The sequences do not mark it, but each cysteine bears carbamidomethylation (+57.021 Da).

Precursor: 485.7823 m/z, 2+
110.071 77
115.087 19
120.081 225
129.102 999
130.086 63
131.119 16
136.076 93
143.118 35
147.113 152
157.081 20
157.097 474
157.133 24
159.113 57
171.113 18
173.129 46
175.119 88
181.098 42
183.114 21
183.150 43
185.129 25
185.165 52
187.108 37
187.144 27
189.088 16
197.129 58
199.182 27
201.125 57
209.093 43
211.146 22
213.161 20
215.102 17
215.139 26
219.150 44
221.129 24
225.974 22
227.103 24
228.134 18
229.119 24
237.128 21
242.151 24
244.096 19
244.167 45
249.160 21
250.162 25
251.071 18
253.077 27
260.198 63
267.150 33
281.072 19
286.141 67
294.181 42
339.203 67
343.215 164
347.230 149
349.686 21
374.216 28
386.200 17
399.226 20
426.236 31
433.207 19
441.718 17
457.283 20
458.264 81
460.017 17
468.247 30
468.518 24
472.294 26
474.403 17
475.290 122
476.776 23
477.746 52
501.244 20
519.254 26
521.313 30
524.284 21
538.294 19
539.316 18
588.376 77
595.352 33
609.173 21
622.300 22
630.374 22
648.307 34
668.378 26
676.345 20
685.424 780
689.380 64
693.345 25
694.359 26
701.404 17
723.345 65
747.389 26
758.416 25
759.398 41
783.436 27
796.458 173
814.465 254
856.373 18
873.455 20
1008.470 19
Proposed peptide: GVEPLQSLK
How sure: 99%
Modifications: none
Formula: C43H75N11O14
Calculated monoisotopic mass: 969.5495 Da
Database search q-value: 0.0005
Measured neutral mass: 969.550 Da
Order not shown by the fragments: G1-V2
Ion assignments: 129.102 is a2; 130.086 is y1-NH3; 147.113 is y1; 157.097 is b2; 173.129 is int SL-CO; 183.114 is int SL-H2O; 183.150 is int PL-CO; 201.125 is int SL; 209.093 is int EP-H2O; 211.146 is int PL; 227.103 is int EP; 229.119 is int VE; 242.151 is int LQ; 260.198 is y2; 286.141 is b3; 339.203 is int PLQ; 343.215 is y6²⁺; 347.230 is y3; 399.226 is y7-NH3²⁺; 426.236 is int PLQS; 457.283 is y4-H2O; 458.264 is y4-NH3; 468.247 is int EPLQ; 475.290 is y4; 476.776 is p-H2O²⁺; 539.316 is int PLQSL; 588.376 is y5; 685.424 is y6; 693.345 is b7-H2O; 796.458 is y7-H2O; 814.465 is y7

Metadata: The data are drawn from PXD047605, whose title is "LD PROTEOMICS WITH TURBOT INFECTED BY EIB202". The biological material was derived from Scophthalmus maximus. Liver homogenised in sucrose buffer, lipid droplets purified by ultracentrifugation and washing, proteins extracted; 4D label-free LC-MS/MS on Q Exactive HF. Conditions of this sample: material: liver lipid droplets; time: 48 hours post-injection; treatment: PBS injection (control). Proteins were cut into peptides with trypsin. Run on Q Exactive HF, fragmented with HCD.